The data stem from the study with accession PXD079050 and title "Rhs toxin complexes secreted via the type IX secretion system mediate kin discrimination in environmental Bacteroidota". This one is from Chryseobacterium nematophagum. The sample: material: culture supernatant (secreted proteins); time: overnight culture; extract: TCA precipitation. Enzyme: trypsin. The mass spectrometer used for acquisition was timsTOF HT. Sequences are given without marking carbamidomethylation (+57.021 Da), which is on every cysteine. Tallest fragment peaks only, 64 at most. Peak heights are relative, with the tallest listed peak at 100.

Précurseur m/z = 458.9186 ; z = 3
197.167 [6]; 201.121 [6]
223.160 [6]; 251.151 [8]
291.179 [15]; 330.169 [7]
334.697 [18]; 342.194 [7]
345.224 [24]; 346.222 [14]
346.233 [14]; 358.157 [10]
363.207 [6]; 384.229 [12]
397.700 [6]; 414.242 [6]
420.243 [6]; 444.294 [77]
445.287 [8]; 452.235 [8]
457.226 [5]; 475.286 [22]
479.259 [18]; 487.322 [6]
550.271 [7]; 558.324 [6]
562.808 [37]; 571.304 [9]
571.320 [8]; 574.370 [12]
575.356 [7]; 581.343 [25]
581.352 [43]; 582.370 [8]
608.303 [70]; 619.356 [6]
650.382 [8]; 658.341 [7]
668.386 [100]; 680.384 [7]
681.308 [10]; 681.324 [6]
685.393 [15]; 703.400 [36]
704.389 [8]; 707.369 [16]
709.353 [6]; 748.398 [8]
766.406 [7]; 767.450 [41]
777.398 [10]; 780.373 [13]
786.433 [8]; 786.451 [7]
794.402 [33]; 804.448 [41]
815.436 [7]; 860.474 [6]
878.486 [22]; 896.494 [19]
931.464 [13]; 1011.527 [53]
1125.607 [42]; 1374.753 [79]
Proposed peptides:
  HILDEVSHVLGR, probable
Mods: none
Formula: C60H99N19O18
Calculated monoisotopic mass: 1373.7415 Da
Error: -5.5 ppm
Cleavages seen: 9 of 11
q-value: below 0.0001
Protein: Phosphoglycerate kinase (pgk, A0A3M7LE31)
Position in protein: 74-85
Organism: Chryseobacterium nematophagum
Residues the ladder does not order: L10-R12
Peak labels: {"b2": 251.151, "y5 2+": 291.179, "y6 2+": 334.697, "y3": 345.224, "b3-H2O": 346.222, "y7 2+": 384.229, "b7 2+": 397.700, "y4": 444.294, "b8-H2O 2+": 457.226, "b4": 479.259, "y10 2+": 562.808, "y5": 581.352, "b5": 608.303, "y11 2+": 619.356, "y6-H2O": 650.382, "y6": 668.386, "b6": 707.369, "a7": 766.406, "y7": 767.450, "b7": 794.402, "y8-H2O": 878.486, "y8": 896.494, "b8": 931.464, "y9": 1011.527, "b10-H2O": 1125.607, "p": 1374.753}